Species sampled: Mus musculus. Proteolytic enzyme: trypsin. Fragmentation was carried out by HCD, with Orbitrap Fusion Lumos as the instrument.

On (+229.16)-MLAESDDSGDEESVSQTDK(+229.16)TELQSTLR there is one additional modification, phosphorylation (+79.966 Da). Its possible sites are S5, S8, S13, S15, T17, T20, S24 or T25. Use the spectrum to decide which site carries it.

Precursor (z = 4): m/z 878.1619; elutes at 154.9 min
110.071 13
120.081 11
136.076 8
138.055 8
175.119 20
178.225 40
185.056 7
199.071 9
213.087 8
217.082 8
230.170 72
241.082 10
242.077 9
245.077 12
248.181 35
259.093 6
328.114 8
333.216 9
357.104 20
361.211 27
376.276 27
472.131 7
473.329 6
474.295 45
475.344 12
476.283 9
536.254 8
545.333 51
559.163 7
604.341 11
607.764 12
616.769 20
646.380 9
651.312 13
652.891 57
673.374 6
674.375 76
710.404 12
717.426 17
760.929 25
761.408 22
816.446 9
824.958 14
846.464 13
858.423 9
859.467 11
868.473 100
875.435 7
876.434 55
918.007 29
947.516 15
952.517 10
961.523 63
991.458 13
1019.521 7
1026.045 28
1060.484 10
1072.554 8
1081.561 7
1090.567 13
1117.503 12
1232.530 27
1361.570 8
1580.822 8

Take b(5)+ at 761.408, b(6)+ at 876.434 and b(7)+ at 991.458: this evidence fits S8 and not S5. y(15)++ at 961.523, y(16)++ at 1026.045 and y(17)++ at 1090.567 will fit S8 but will not fit S13. The signal assigned to y(13)++ at 868.473, y(14)++ at 918.007 and y(15)++ at 961.523 is compatible with S8 and not with S15. Modification site S8, peptide (+229.16)-MLAESDDS(+79.97)GDEESVSQTDK(+229.16)TELQSTLR.

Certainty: 0.99
Fragment ions: 175.119 y(1)+, 476.283 y(4)+, 604.341 y(5)+, 717.426 y(6)+, 846.464 y(7)+, 947.516 y(8)+, 652.891 y(9)++, 710.404 y(10)++, 760.929 y(11)++, 824.958 y(12)++, 868.473 y(13)++, 918.007 y(14)++, 961.523 y(15)++, 1026.045 y(16)++, 1090.567 y(17)++, 361.211 b(1)+, 474.295 b(2)+, 545.333 b(3)+, 674.375 b(4)+, 761.408 b(5)+, 876.434 b(6)+, 991.458 b(7)+, 816.446 y(12)-NH3++, 859.467 y(13)-H2O++, 952.517 y(15)-H2O++, 1081.561 y(17)-H2O++, 858.423 b(6)-H2O+, 1060.484 b(8)-H3PO4+, 1117.503 b(9)-H3PO4+, 1232.530 b(10)-H3PO4+, 1361.570 b(11)-H3PO4+, 333.216 a(1)+, 646.380 a(4)+, 199.071 int. ES-H2O, 217.082 int. ES, 241.082 int. EE-H2O, 245.077 int. DE, 259.093 int. EE, 230.170 intact tag